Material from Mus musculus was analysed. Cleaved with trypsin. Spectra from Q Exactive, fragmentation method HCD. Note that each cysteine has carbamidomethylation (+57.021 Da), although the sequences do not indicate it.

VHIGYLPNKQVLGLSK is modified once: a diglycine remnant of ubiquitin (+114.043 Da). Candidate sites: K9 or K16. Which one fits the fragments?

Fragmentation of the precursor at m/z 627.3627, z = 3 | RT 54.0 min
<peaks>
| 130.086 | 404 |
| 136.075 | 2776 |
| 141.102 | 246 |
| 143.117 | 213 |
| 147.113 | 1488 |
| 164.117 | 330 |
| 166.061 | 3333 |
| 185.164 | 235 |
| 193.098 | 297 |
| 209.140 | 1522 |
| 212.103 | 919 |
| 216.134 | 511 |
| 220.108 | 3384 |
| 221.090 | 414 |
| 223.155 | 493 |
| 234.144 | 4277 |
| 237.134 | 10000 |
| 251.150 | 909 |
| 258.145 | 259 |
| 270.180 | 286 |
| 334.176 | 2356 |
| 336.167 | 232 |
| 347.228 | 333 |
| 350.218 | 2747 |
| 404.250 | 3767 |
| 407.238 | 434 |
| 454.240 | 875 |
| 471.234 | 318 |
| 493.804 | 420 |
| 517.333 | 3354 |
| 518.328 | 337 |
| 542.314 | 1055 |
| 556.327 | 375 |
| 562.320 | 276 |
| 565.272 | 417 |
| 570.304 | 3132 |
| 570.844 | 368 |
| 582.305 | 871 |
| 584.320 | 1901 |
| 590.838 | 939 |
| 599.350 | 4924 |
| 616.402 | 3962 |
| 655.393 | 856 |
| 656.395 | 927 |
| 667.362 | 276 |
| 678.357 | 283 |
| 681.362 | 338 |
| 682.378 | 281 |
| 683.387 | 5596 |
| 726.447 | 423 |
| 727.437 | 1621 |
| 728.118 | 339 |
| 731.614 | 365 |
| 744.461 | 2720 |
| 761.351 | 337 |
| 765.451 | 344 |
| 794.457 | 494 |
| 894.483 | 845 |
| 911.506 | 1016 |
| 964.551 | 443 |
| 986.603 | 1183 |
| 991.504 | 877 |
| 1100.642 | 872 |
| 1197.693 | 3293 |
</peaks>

Compatible with y2 at 234.144, y4 at 404.250 and y6 at 616.402: K9. Not compatible: K16. The position is K9, as in VHIGYLPNK[GG]QVLGLSK.

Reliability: near certain
Fragment matches: y1-17 130.086; immonium Y 136.075; y1 147.113; GY-28 internal 193.098; a2 209.140; PN internal 212.103; y2-18 216.134; GY internal 221.090; HI-28 internal 223.155; y2 234.144; b2 237.134; HI internal 251.150; GLS internal 258.145; VLG internal 270.180; IGY internal 334.176; y3 347.228; b3 350.218; y4 404.250; b4 407.238; PNK[GG] internal 454.240; HIGY internal 471.234; y8^2 493.804; y5 517.333; y9-17^2 542.314; b5 570.304; y10-17^2 590.838; y10^2 599.350; y6 616.402; a6 655.393; PNK[GG]QV internal 681.362; b11^2 682.378; b6 683.387; y7-18 726.447; y7-17 727.437; y7 744.461; b8 894.483; y8 986.603; y9 1100.642; y10 1197.693